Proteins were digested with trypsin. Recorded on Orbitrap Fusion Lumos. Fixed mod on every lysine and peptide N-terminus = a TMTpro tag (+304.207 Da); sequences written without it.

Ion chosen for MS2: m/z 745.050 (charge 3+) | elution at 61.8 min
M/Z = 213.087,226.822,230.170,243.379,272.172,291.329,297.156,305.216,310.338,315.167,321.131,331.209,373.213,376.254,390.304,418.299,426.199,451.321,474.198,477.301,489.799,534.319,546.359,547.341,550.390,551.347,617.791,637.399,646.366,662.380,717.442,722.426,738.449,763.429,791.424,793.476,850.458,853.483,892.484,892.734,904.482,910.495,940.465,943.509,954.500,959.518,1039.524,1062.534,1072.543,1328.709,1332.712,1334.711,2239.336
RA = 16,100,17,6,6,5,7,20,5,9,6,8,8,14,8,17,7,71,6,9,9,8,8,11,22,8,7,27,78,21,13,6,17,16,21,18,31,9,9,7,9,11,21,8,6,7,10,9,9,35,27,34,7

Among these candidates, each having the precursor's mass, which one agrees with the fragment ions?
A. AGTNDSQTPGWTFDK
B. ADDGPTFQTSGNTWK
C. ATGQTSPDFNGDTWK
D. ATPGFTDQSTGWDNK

It is C, ATGQTSPDFNGDTWK. Matched b and y ions by option: 3 for A, 4 for B, 12 for C and 3 for D.

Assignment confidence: 0.99
Interpreted peaks: cleaved tag at 305.22; b(1) at 376.25; y(1) at 451.32; int PDFN at 474.20; b(2) at 477.30; b(3) at 534.32; y(2) at 637.40; b(4) at 662.38; y(3) at 738.45; b(5) at 763.43; b(6) at 850.46; y(4) at 853.48; y(5)-H2O at 892.48; y(5) at 910.50; b(8) at 1062.53